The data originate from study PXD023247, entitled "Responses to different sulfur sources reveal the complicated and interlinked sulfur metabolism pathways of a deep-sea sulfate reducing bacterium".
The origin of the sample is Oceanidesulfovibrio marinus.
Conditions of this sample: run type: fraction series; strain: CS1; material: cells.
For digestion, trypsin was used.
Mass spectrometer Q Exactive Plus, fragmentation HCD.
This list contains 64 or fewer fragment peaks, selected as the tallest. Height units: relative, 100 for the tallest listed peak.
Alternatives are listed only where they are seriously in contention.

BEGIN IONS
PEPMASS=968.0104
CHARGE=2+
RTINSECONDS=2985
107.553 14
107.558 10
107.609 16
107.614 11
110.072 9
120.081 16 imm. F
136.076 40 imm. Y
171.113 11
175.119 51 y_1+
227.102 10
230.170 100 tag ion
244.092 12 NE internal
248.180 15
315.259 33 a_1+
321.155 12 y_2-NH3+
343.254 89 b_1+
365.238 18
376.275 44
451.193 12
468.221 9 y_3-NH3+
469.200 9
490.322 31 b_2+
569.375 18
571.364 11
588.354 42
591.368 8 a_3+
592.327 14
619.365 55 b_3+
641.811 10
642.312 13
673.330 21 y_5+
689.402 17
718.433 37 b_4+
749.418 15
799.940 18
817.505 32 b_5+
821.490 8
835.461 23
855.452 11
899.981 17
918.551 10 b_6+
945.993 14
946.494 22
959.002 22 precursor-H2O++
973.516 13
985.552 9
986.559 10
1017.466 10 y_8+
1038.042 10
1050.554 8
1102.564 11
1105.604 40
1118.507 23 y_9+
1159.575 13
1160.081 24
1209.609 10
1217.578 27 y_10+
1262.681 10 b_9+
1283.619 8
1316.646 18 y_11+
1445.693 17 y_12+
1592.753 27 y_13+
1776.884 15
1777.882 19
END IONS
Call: (+229.16)-LFEVVTTNETSFYR (near certain)
Mods: a TMT 6/10/11-plex tag on the N-terminus
Molecular formula: C86[13C]4H136N19[15N]O27
Precursor mass error: +3.8 ppm
Explained intensity: 53%
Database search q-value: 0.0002
Source protein: protein-glutamate O-methyltransferase (DQK91_12875, A0A6P1ZFV8)
Residues: 81-94
Species: Oceanidesulfovibrio marinus
Measured neutral mass: 1934.006 Da